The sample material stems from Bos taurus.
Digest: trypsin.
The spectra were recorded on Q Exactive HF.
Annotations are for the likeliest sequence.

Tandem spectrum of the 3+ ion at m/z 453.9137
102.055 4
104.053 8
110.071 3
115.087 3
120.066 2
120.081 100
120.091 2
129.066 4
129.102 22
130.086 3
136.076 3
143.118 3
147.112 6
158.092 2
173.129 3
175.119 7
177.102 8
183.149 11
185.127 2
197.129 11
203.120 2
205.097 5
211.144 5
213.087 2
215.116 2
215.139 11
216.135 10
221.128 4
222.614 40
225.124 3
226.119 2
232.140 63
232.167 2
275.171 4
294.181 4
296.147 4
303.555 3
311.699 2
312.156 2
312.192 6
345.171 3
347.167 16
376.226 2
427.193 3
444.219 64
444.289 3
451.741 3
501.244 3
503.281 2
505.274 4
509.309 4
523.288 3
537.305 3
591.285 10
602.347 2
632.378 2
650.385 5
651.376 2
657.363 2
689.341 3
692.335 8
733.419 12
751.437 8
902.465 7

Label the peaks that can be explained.
175.119 y1 +R, 232.140 y2 +G, 347.167 y3 +D, 444.219 y4 +P, 222.614 y4^2+, 591.285 y5 +F, 296.147 y5^2+, 692.335 y6 +T, 902.465 y8 +PI, 451.741 y8^2+, 158.092 y1-NH3, 215.116 y2-NH3, 427.193 y4-NH3, 225.124 b2-H2O, 312.156 b3-H2O, 537.305 b5-H2O, 650.385 b6-H2O, 651.376 b6-NH3, 751.437 b7-H2O, 102.055 a1, 215.139 a2, 183.149 int. PI-CO, 211.144 int. PI, 213.087 int. PD, 216.135 int. SK, 294.181 int. PIT-H2O, 312.192 int. PIT, 120.081 imm(F)

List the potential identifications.
ELSKPITFPDGR
How sure: 0.99
Runners-up: n/a

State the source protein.
Cytochrome P450 family 4 subfamily A member 59 (CYP4A11, A0ABI0NZF4), residues 392 to 403.

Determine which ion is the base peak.
The ion imm(F) accounts for m/z 120.081: the immonium ion of phenylalanine.